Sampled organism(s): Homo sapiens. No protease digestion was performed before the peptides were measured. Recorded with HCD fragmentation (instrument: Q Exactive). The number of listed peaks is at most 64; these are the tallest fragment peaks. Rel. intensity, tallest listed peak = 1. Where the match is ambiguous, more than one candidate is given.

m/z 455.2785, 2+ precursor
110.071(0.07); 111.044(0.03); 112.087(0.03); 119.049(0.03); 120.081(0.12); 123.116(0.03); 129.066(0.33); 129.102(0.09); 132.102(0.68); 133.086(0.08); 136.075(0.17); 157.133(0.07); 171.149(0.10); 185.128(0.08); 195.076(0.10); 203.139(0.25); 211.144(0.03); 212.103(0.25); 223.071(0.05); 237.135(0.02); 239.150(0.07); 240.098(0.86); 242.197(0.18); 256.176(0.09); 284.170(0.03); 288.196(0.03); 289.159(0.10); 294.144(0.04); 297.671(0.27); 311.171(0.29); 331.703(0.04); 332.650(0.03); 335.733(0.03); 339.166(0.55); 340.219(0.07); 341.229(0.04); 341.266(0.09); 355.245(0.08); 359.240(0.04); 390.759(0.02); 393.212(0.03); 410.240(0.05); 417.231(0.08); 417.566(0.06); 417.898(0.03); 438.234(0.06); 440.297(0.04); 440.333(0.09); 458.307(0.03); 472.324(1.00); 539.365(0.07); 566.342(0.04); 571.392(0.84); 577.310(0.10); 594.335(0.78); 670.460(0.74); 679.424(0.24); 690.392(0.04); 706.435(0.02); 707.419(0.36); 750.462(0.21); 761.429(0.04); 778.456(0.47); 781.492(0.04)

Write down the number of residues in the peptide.
It contains 8 residues.

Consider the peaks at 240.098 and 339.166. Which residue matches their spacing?
Observed 99.068, residue mass 99.068, matched to valine (V).

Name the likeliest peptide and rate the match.
[-17.0265]-QQVVRIAL, 0.99

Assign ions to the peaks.
132.102 y1 | 203.139 y2 | 472.324 y4 | 571.392 y5 | 670.460 y6 | 335.733 y6++ | 240.098 b2 | 339.166 b3 | 438.234 b4 | 594.335 b5 | 297.671 b5++ | 707.419 b6 | 778.456 b7 | 185.128 y2-H2O | 781.492 y7-NH3 | 223.071 b2-NH3 | 577.310 b5-NH3 | 289.159 b5-NH3++ | 690.392 b6-NH3 | 761.429 b7-NH3 | 212.103 a2 | 311.171 a3 | 410.240 a4 | 566.342 a5 | 679.424 a6 | 750.462 a7 | 256.176 VR internal | 341.229 RIA internal | 355.245 VVR internal | 440.297 VRIA internal | 112.087 Imm-R-NH3

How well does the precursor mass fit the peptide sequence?
By calculation the m/z is 455.2795, which means an error of -2.1 ppm.

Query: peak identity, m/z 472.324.
Ion: y4. m/z: 472.324. Corresponds to the last 4 residues (RIAL), charge 1+.